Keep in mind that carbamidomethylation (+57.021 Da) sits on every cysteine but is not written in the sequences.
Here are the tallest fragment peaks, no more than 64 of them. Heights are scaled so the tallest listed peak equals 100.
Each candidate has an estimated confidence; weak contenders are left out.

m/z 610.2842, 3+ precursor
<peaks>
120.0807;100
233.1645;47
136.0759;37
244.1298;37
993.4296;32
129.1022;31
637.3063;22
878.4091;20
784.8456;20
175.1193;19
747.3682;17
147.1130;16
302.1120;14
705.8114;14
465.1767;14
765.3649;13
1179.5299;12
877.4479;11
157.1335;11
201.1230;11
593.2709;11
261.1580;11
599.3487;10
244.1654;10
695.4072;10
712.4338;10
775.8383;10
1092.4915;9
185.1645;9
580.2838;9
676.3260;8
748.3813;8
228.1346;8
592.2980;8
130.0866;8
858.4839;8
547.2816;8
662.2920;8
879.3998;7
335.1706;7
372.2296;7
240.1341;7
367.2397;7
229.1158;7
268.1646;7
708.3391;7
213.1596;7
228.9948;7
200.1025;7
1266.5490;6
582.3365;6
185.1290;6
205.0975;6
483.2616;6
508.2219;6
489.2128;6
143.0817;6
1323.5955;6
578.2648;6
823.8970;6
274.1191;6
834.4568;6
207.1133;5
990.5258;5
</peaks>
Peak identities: F immonium (120.0807), a2+ (233.1645), y8+ (993.4296), y1-H2O+ (129.1022), y7+ (878.4091), y15++ (784.8456), y6+ (747.3682), y1+ (147.1130), y13++ (705.8114), y10+ (1179.5299), b2+ (261.1580), y15-H2O++ (775.8383), y9+ (1092.4915), y5+ (676.3260), y1-NH3+ (130.0866), y4+ (547.2816), y12++ (662.2920), y11+ (1266.5490), internal-FG (205.0975), y12+ (1323.5955)
Sequences that fit: {"LFGTSGSSVDMAEDREK": "99%"}
Modifications: none
Chemical formula: C75H121N21O30S
Bonds covered: 12 of 16
Measured neutral mass: 1827.831 Da
Order not shown by the fragments: L1-F2, G3-T4, D14-E16

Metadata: Conditions of this sample: organism: Metallosphaera javensis and Candidatus Micrarchaeota ARM-1; material: whole cells; treatment: co-culture with symbiont ARM-1. Proteolytic enzyme: trypsin. Spectra were recorded on Orbitrap Exploris 480 using HCD fragmentation.